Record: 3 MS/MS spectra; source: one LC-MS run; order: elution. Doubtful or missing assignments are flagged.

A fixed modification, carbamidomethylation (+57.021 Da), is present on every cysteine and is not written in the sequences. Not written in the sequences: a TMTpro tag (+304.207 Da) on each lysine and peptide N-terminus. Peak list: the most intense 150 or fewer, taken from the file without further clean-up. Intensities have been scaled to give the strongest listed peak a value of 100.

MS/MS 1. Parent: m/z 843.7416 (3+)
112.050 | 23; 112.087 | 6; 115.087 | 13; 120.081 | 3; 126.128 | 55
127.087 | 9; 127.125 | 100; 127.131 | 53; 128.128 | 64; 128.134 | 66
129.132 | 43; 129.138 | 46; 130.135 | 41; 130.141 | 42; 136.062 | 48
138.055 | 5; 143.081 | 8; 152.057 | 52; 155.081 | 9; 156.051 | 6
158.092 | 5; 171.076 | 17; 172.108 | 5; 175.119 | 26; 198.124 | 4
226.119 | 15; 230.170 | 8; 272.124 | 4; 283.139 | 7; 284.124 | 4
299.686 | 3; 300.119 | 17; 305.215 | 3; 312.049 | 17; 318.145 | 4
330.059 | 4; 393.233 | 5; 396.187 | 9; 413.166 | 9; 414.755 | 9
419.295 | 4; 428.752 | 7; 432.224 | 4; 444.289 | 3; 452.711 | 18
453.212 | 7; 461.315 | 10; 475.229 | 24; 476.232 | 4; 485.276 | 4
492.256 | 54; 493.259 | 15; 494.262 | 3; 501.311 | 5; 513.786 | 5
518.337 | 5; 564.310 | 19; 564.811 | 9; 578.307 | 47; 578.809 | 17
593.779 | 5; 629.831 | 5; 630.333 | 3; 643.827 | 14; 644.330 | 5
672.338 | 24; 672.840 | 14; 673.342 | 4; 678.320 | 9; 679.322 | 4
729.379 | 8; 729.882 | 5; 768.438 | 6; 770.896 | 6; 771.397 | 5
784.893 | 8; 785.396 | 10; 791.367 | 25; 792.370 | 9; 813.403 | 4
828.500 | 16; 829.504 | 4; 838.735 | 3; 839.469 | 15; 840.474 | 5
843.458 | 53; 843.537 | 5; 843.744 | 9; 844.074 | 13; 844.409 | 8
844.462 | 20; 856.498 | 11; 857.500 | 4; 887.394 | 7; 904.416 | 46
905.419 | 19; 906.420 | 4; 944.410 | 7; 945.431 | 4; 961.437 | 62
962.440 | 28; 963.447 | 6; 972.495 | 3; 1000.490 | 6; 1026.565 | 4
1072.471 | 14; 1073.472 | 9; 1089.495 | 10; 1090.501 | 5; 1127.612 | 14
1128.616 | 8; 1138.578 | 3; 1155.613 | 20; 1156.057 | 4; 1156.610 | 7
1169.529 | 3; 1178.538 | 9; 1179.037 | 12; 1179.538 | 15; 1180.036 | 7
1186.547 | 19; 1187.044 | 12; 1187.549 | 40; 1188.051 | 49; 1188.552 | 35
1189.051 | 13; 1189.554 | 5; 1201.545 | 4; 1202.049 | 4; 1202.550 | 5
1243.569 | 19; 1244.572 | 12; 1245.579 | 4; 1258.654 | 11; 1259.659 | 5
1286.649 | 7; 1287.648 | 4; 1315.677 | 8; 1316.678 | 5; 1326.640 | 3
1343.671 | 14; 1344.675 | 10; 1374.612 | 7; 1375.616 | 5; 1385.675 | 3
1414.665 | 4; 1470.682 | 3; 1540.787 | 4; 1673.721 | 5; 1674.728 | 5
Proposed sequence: RGPP(+15.99)GAP(+15.99)GEMGPQGP(+15.99)P(+15.99)GEP(+15.99)GFR [moderate]
Measured neutral mass: 2528.203 Da
Fragment annotation: {"127.13": "tag reporter", "128.13": "tag reporter", "128.13": "tag reporter", "961.44": "y9+", "126.13": "tag reporter", "492.26": "y4+", "127.13": "tag reporter", "578.31": "b9++", "129.14": "tag reporter", "904.42": "y8+", "129.13": "tag reporter", "130.14": "tag reporter", "130.14": "tag reporter", "962.44": "y9+ isotope", "175.12": "y1+", "791.37": "y7+", "475.23": "y4-NH3+", "672.34": "b11++", "1155.61": "b9+", "1186.55": "y11+", "1243.57": "y12+", "905.42": "y8+ isotope", "452.71": "y8++", "300.12": "int(P(+15.99)GE)", "171.08": "int(P(+15.99)G)", "578.81": "b9++ isotope", "828.50": "a6+", "226.12": "int(PQ)", "493.26": "y4+ isotope", "839.47": "b6-NH3+", "1343.67": "b11+", "672.84": "b11++ isotope", "1127.61": "a9+", "1072.47": "y10-NH3+", "643.83": "b10++", "844.07": "p+++ isotope", "1244.57": "y12+ isotope", "856.50": "b6+", "1258.65": "a10+", "1089.50": "y10+", "785.40": "b13++ isotope", "1344.68": "b11+ isotope", "461.32": "b1+", "843.74": "p+++", "413.17": "int(P(+15.99)P(+15.99)GE)", "678.32": "y6+", "127.09": "int(GP-CO)", "396.19": "y7++", "1073.47": "y10-NH3+ isotope", "155.08": "int(GP)", "792.37": "y7+ isotope", "844.41": "p+++ 2nd isotope", "1128.62": "a9+ isotope", "784.89": "b13++", "143.08": "int(P(+15.99)G-CO)", "1315.68": "a11+", "283.14": "int(GPQ)", "453.21": "y8++ isotope", "428.75": "b6++", "1156.61": "b9+ isotope", "944.41": "y9-NH3+", "887.39": "y8-NH3+", "1286.65": "b10+", "1374.61": "y13+", "963.45": "y9+ 2nd isotope", "768.44": "b5-NH3+", "112.09": "immonium R-NH3", "1375.62": "y13+ isotope", "644.33": "b10++ isotope", "840.47": "b6-NH3+ isotope", "1316.68": "a11+ isotope", "501.31": "b2-NH3+", "513.79": "b8++", "1259.66": "a10+ isotope", "158.09": "y1-NH3+", "1090.50": "y10+ isotope", "393.23": "b5++", "1674.73": "y16+ isotope", "1673.72": "y16+", "518.34": "b2+", "593.78": "y11++", "284.12": "int(GP(+15.99)P(+15.99))", "1026.57": "b8+", "829.50": "a6+ isotope", "476.23": "y4-NH3+ isotope", "198.12": "int(PQ-CO)", "1245.58": "y12+ 2nd isotope", "673.34": "b11++ 2nd isotope", "318.15": "int(P(+15.99)GF)", "906.42": "y8+ 2nd isotope", "679.32": "y6+ isotope", "485.28": "b7++", "813.40": "b14++", "1287.65": "b10+ isotope", "857.50": "b6+ isotope", "1169.53": "y11-NH3+", "1326.64": "b11-NH3+", "494.26": "y4+ 2nd isotope", "299.69": "b3-NH3++", "1138.58": "b9-NH3+", "120.08": "immonium F", "305.22": "tag ion"}

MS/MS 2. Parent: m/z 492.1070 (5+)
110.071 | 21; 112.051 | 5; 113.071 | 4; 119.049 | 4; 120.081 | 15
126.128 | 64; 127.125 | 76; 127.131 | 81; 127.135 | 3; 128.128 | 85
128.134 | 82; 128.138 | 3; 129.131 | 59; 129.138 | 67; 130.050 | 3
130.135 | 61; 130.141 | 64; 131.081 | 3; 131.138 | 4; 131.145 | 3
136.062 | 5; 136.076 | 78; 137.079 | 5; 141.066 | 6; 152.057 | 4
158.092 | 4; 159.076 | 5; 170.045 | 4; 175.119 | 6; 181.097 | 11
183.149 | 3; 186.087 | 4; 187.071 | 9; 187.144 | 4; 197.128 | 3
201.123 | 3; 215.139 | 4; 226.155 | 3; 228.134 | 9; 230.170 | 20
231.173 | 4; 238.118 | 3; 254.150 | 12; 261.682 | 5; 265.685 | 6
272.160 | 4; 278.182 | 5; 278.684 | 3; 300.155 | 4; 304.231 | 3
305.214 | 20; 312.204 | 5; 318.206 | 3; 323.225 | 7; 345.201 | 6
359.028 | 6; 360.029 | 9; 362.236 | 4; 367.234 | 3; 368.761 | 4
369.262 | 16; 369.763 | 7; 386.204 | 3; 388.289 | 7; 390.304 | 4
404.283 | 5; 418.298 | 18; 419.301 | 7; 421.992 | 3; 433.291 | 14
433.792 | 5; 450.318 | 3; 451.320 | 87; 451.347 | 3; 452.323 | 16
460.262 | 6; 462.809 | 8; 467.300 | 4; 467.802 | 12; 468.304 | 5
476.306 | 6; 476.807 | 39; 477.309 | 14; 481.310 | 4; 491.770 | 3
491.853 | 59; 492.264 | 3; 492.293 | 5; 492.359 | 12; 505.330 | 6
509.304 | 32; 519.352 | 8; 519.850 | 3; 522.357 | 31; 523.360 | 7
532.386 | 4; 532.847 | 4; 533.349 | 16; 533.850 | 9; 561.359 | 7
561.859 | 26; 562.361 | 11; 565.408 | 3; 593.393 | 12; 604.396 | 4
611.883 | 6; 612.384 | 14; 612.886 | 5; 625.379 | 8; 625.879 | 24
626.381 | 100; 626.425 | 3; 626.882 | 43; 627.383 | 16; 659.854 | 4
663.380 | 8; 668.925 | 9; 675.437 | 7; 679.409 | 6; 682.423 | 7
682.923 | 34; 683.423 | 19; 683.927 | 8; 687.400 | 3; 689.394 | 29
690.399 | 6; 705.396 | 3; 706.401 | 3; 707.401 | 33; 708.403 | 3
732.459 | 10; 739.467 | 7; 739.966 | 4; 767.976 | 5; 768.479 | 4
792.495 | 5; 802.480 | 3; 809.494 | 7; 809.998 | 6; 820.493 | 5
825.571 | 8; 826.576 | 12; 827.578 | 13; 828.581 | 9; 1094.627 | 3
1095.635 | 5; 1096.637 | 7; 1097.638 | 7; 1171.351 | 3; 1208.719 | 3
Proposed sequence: KQSLGELIGTLNAAK at M+1 [very strong]
Elemental formula: C91[13C]21H194N22[15N]6O31
Intensity explained: 61%
Cleavages seen: 12 of 14
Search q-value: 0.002
Organism: Homo sapiens
Measured neutral mass: 2455.499 Da (M+1 peak)
Order not shown by the fragments: T10-N12
Fragment annotation: {"626.38": "b6++", "451.32": "y1+", "128.13": "tag reporter", "128.13": "tag reporter", "127.13": "tag reporter", "127.13": "tag reporter", "129.14": "tag reporter", "126.13": "tag reporter", "130.14": "tag reporter", "130.14": "tag reporter", "129.13": "tag reporter", "626.88": "b6++ isotope", "476.81": "b3++", "682.92": "b7++", "522.36": "y2+", "561.86": "b5++", "305.21": "tag ion", "683.42": "b7++ isotope", "369.26": "b1++", "533.35": "b4++", "452.32": "y1+ isotope", "627.38": "b6++ 2nd isotope", "477.31": "b3++ isotope", "433.29": "b2++", "254.15": "int(IGT-H2O)", "467.80": "b3-H2O++", "593.39": "y3+", "562.36": "b5++ isotope", "533.85": "b4++ isotope", "683.93": "b7++ 2nd isotope", "739.47": "b8++", "809.49": "b10-H2O++", "523.36": "y2+ isotope", "369.76": "b1++ isotope", "505.33": "y2-NH3+", "810.00": "b10-H2O++ isotope", "767.98": "b9++", "433.79": "b2++ isotope", "468.30": "b3-H2O++ isotope", "261.68": "y2++", "768.48": "b9++ isotope", "739.97": "b8++ isotope", "131.14": "tag reporter", "300.16": "int(LGE)", "272.16": "int(IGT)", "128.14": "tag reporter", "131.15": "tag reporter", "127.14": "tag reporter", "687.40": "y11-NH3++", "386.20": "int(QSLG)"}

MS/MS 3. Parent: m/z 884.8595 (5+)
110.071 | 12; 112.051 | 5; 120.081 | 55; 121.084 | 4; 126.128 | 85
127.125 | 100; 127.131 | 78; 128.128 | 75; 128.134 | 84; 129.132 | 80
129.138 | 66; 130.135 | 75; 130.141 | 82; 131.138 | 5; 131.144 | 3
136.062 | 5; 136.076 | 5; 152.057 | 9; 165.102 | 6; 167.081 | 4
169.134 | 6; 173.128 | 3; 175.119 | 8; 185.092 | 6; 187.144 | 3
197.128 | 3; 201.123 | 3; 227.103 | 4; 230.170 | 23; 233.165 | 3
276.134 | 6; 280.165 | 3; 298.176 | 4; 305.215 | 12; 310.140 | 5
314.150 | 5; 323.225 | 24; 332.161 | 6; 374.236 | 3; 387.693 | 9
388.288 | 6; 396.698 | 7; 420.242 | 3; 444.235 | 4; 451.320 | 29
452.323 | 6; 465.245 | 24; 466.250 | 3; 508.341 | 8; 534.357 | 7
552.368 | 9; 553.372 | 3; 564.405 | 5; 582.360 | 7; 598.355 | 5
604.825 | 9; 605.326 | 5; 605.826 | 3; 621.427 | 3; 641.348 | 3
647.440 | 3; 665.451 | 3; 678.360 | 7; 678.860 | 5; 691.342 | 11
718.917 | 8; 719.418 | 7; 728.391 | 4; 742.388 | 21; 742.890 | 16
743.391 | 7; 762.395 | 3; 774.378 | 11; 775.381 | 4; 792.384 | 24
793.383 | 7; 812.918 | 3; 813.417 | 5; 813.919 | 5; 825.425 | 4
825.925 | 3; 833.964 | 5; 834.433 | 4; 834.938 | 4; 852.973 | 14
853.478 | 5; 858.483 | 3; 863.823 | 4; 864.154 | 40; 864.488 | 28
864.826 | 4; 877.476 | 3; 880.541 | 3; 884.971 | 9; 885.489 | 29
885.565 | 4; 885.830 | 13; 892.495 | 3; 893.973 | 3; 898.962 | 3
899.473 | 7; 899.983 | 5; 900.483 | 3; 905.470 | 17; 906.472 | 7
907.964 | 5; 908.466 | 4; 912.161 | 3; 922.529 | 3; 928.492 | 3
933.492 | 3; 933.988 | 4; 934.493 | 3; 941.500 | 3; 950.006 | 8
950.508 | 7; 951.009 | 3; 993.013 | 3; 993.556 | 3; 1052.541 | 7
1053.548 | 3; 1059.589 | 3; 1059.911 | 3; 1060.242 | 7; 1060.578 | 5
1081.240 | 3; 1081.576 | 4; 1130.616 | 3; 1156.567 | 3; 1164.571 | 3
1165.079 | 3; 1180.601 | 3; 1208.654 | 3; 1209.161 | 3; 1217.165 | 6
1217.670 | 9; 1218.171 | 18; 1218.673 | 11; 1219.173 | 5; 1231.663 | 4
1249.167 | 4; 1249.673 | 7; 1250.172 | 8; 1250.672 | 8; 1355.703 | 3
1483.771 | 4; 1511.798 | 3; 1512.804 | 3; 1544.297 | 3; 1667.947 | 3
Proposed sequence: DAEGDIVKTEMTPVTVDMENIYQTHAEGDIGK at M+1 [strong]
Elemental formula: C172[13C]21H311N41[15N]6O65S2
Intensity explained: 52%
Cleavages seen: 12 of 31
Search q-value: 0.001
Organism: Homo sapiens
Measured neutral mass: 4419.261 Da (M+1 peak)
Order not shown by the fragments: A2-K8, T9-E10, P13-Q23, E27-D29
Fragment annotation: {"127.13": "tag reporter", "126.13": "tag reporter", "128.13": "tag reporter", "130.14": "tag reporter", "129.13": "tag reporter", "127.13": "tag reporter", "130.14": "tag reporter", "128.13": "tag reporter", "129.14": "tag reporter", "451.32": "y1+", "110.07": "immonium H", "305.22": "tag ion", "508.34": "y2+", "718.92": "b8++", "950.01": "b12++", "950.51": "b12++ isotope", "719.42": "b8++ isotope", "899.47": "b11++", "452.32": "y1+ isotope", "833.96": "b10++", "136.08": "immonium Y", "131.14": "tag reporter", "899.98": "b11++ isotope", "1231.66": "y9+", "298.18": "int(TPV)", "131.14": "tag reporter", "951.01": "b12++ 2nd isotope", "621.43": "y3+", "993.56": "y7+", "922.53": "y6+", "280.17": "int(TPV-H2O)", "900.48": "b11++ 2nd isotope", "420.24": "b1+", "1130.62": "y8+"}

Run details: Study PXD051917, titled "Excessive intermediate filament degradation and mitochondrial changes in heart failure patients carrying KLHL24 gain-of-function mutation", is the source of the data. This one is from Homo sapiens. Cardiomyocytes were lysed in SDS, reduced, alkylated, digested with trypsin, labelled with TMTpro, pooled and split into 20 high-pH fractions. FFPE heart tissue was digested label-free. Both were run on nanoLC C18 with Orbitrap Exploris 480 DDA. Proteolysis: trypsin. Fragmentation: HCD; instrument: Orbitrap Exploris 480.